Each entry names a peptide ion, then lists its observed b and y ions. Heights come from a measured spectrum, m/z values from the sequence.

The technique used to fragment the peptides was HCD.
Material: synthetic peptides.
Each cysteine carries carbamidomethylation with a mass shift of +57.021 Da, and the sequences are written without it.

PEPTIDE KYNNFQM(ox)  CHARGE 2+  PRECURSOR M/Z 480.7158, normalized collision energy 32
<peak mz="166.053" i="9999"/> = y1
<peak mz="292.166" i="600"/> = b2
<peak mz="294.112" i="1300"/> = y2
<peak mz="406.208" i="1400"/> = b3
<peak mz="441.180" i="800"/> = y3
<peak mz="520.251" i="2300"/> = b4
<peak mz="667.320" i="1800"/> = b5
<peak mz="795.378" i="1100"/> = b6

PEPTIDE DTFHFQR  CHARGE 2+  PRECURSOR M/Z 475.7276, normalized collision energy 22
<peak mz="175.119" i="1400"/> = y1
<peak mz="217.082" i="1999"/> = b2
<peak mz="294.156" i="6601"/> = y4^2
<peak mz="303.178" i="1700"/> = y2
<peak mz="364.150" i="200"/> = b3
<peak mz="367.690" i="9999"/> = y5^2
<peak mz="418.214" i="6899"/> = y6^2
<peak mz="450.246" i="6801"/> = y3
<peak mz="501.209" i="2400"/> = b4
<peak mz="587.305" i="6498"/> = y4
<peak mz="648.278" i="600"/> = b5
<peak mz="734.373" i="3000"/> = y5
<peak mz="776.336" i="700"/> = b6

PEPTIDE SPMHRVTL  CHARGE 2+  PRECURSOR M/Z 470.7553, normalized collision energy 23
<peak mz="132.102" i="600"/> = y1
<peak mz="185.092" i="2900"/> = b2
<peak mz="233.150" i="1700"/> = y2
<peak mz="313.193" i="900"/> = y5^2
<peak mz="316.133" i="700"/> = b3
<peak mz="354.684" i="1999"/> = b6^2
<peak mz="378.713" i="6098"/> = y6^2
<peak mz="405.208" i="7597"/> = b7^2
<peak mz="427.239" i="9999"/> = y7^2
<peak mz="453.191" i="900"/> = b4
<peak mz="488.319" i="2300"/> = y4
<peak mz="609.293" i="700"/> = b5
<peak mz="625.378" i="8197"/> = y5
<peak mz="708.361" i="1999"/> = b6
<peak mz="756.419" i="7299"/> = y6
<peak mz="809.409" i="500"/> = b7
<peak mz="853.471" i="500"/> = y7

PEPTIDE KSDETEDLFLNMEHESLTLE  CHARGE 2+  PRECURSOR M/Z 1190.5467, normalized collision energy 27
<peak mz="148.060" i="400"/> = y1
<peak mz="216.134" i="300"/> = b2
<peak mz="261.145" i="900"/> = y2
<peak mz="331.161" i="1899"/> = b3
<peak mz="460.204" i="800"/> = b4
<peak mz="475.276" i="400"/> = y4
<peak mz="561.251" i="700"/> = b5
<peak mz="562.308" i="400"/> = y5
<peak mz="690.294" i="1600"/> = b6
<peak mz="691.351" i="600"/> = y6
<peak mz="805.321" i="4399"/> = b7
<peak mz="828.410" i="3000"/> = y7
<peak mz="845.375" i="1899"/> = b14^2
<peak mz="909.896" i="4099"/> = b15^2
<peak mz="918.405" i="3000"/> = b8
<peak mz="953.412" i="5698"/> = b16^2
<peak mz="957.452" i="1100"/> = y8
<peak mz="1009.954" i="6401"/> = b17^2
<peak mz="1060.478" i="9999"/> = b18^2
<peak mz="1065.474" i="3601"/> = b9
<peak mz="1088.493" i="1400"/> = y9
<peak mz="1117.020" i="9799"/> = b19^2
<peak mz="1126.499" i="600"/> = y19^2
<peak mz="1178.558" i="2500"/> = b10
<peak mz="1202.536" i="2700"/> = y10
<peak mz="1292.600" i="800"/> = b11
<peak mz="1315.620" i="1999"/> = y11
<peak mz="1462.688" i="900"/> = y12

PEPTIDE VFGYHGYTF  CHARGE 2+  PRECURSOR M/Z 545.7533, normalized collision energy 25
<peak mz="166.086" i="5400"/> = y1
<peak mz="247.144" i="2600"/> = b2
<peak mz="267.134" i="2500"/> = y2
<peak mz="304.166" i="200"/> = b3
<peak mz="463.214" i="600"/> = b8^2
<peak mz="487.219" i="300"/> = y4
<peak mz="496.219" i="1400"/> = y8^2
<peak mz="604.288" i="500"/> = b5
<peak mz="624.278" i="900"/> = y5
<peak mz="787.341" i="300"/> = y6
<peak mz="824.373" i="2400"/> = b7
<peak mz="844.362" i="9999"/> = y7
<peak mz="925.420" i="3601"/> = b8
<peak mz="991.431" i="5200"/> = y8

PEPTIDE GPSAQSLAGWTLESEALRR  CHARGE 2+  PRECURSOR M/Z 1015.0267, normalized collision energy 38
<peak mz="155.081" i="2221"/> = b2
<peak mz="175.119" i="9999"/> = y1
<peak mz="242.114" i="5000"/> = b3
<peak mz="313.151" i="3332"/> = b4
<peak mz="441.209" i="2221"/> = b5
<peak mz="515.341" i="1666"/> = y4
<peak mz="528.241" i="1111"/> = b6
<peak mz="659.349" i="1666"/> = y11^2
<peak mz="731.416" i="2778"/> = y6
<peak mz="860.458" i="555"/> = y7
<peak mz="973.543" i="555"/> = y8
<peak mz="1317.691" i="555"/> = y11
<peak mz="1388.728" i="555"/> = y12

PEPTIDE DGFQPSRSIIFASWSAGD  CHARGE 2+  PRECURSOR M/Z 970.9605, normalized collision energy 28
<peak mz="134.045" i="500"/> = y1
<peak mz="173.056" i="200"/> = b2
<peak mz="191.066" i="2900"/> = y2
<peak mz="262.103" i="1500"/> = y3
<peak mz="320.124" i="2199"/> = b3
<peak mz="349.135" i="4599"/> = y4
<peak mz="448.183" i="1800"/> = b4
<peak mz="494.746" i="600"/> = b9^2
<peak mz="535.215" i="3300"/> = y5
<peak mz="551.288" i="1800"/> = b10^2
<peak mz="622.247" i="2300"/> = y6
<peak mz="624.822" i="3401"/> = b11^2
<peak mz="660.341" i="4299"/> = b12^2
<peak mz="693.284" i="1200"/> = y7
<peak mz="703.857" i="2600"/> = b13^2
<peak mz="747.373" i="600"/> = y14^2
<peak mz="788.369" i="1400"/> = b7
<peak mz="796.896" i="300"/> = b14^2
<peak mz="811.402" i="100"/> = y15^2
<peak mz="840.352" i="2300"/> = y8
<peak mz="875.401" i="600"/> = b8
<peak mz="875.931" i="200"/> = b16^2
<peak mz="904.442" i="400"/> = b17^2
<peak mz="953.436" i="1000"/> = y9
<peak mz="988.485" i="3798"/> = b9
<peak mz="1101.569" i="9999"/> = b10
<peak mz="1248.637" i="5297"/> = b11
<peak mz="1309.654" i="100"/> = y12
<peak mz="1319.674" i="7201"/> = b12
<peak mz="1406.706" i="5400"/> = b13
<peak mz="1493.738" i="2500"/> = y14
<peak mz="1592.786" i="2300"/> = b14
<peak mz="1621.797" i="100"/> = y15
<peak mz="1679.818" i="300"/> = b15

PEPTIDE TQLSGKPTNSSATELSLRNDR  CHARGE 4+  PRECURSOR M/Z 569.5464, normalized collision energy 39
<peak mz="175.119" i="2700"/> = y1
<peak mz="230.114" i="3899"/> = b2
<peak mz="290.146" i="100"/> = y2
<peak mz="343.198" i="200"/> = b3
<peak mz="404.189" i="300"/> = y3
<peak mz="437.249" i="900"/> = y7^2
<peak mz="501.770" i="200"/> = y8^2
<peak mz="552.294" i="700"/> = y9^2
<peak mz="554.280" i="400"/> = y15^3
<peak mz="587.812" i="900"/> = y10^2
<peak mz="596.978" i="100"/> = y16^3
<peak mz="631.328" i="1200"/> = y11^2
<peak mz="644.996" i="200"/> = y18^3
<peak mz="674.844" i="1400"/> = y12^2
<peak mz="731.866" i="1600"/> = y13^2
<peak mz="760.406" i="200"/> = y6
<peak mz="782.390" i="1999"/> = y14^2
<peak mz="830.916" i="9999"/> = y15^2
<peak mz="873.490" i="100"/> = y7
<peak mz="923.474" i="200"/> = y17^2
<peak mz="966.990" i="200"/> = y18^2
<peak mz="1087.562" i="200"/> = y20^2